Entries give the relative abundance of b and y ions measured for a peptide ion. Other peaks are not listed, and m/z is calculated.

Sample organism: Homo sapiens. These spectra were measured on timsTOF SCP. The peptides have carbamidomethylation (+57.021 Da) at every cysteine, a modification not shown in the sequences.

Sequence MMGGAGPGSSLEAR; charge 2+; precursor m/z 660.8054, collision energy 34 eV
246.156;46 "y2",
320.110;29 "b3",
377.131;28 "b4",
448.168;33 "b5",
488.283;33 "y4",
505.190;100 "b6",
575.315;45 "y5",
659.264;17 "b8",
662.347;50 "y6",
719.368;37 "y7",
746.296;26 "b9",
816.421;29 "y8",
873.442;45 "y9",
944.480;27 "y10",
1001.501;17 "y11",
1058.522;36 "y12",
1189.563;19 "y13"

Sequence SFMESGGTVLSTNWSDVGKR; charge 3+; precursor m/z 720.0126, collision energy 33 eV
235.108;70 "b2",
360.235;23 "y3",
366.148;59 "b3",
424.225;58 "y7 2+",
459.304;28 "y4",
481.246;28 "y8 2+",
495.191;100 "b4",
531.770;58 "y9 2+",
574.331;32 "y5",
575.286;53 "y10 2+",
582.223;46 "b5",
631.828;39 "y11 2+",
639.244;17 "b6",
661.363;22 "y6",
681.362;85 "y12 2+",
760.397;37 "y14 2+",
788.908;52 "y15 2+",
797.313;38 "b8",
832.424;60 "y16 2+",
847.442;50 "y7",
896.945;100 "y17 2+",
961.485;10 "y8",
962.465;41 "y18 2+",
1035.999;37 "y19 2+",
1062.533;44 "y9",
1149.565;39 "y10",
1262.649;33 "y11",
1361.717;22 "y12"

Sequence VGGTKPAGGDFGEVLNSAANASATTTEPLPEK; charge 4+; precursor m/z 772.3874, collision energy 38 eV
276.155;42 "y2",
315.166;13 "b4",
373.208;100 "y3",
407.221;65 "y7 2+",
420.714;85 "b10 2+",
443.261;65 "b5",
508.269;67 "y9 2+",
522.759;58 "b12 2+",
543.787;45 "y10 2+",
583.345;34 "y5",
587.280;73 "b13 2+",
611.351;44 "b7",
622.822;45 "y12 2+",
636.815;68 "b14 2+",
668.373;13 "b8",
712.388;37 "y6",
715.362;35 "y14 2+",
750.881;47 "y15 2+",
793.894;61 "b17 2+",
794.397;42 "y16 2+",
813.435;41 "y7",
829.413;61 "b18 2+",
840.421;49 "b10",
864.931;45 "b19 2+",
914.483;43 "y8",
987.489;41 "b11",
1015.531;13 "y9",
1086.568;48 "y10",
1173.553;6 "b13",
1173.600;38 "y11",
1244.637;20 "y12",
1272.622;23 "b14",
1358.680;35 "y13"

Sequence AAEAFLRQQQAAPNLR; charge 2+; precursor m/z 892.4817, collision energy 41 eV
490.230;96 "b5",
499.299;100 "y4",
570.336;53 "y5",
603.314;85 "b6",
641.373;76 "y6",
759.415;42 "b7",
887.473;86 "b8",
897.490;11 "y8"

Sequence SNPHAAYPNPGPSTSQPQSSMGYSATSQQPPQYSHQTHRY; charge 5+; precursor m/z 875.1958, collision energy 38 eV
338.182;33 "y2",
371.169;18 "b7 2+",
419.696;61 "b8 2+",
476.717;73 "b9 2+",
507.231;4 "b5",
553.754;44 "b11 2+",
576.289;27 "y4",
578.268;56 "b6",
645.797;47 "b13 2+",
704.347;34 "y5",
707.337;100 "y11 2+",
741.331;37 "b7",
771.366;27 "y12 2+",
803.866;47 "b16 2+",
835.395;9 "y13 2+",
878.911;39 "y14 2+",
928.438;18 "y7",
929.435;48 "y15 2+",
952.427;39 "b9",
964.954;38 "y16 2+",
1008.470;40 "y17 2+",
1090.001;32 "y18 2+",
1091.502;37 "y8",
1097.484;35 "b22 2+",
1106.501;35 "b11",
1118.512;44 "y19 2+",
1184.032;15 "y20 2+",
1258.051;32 "b25 2+"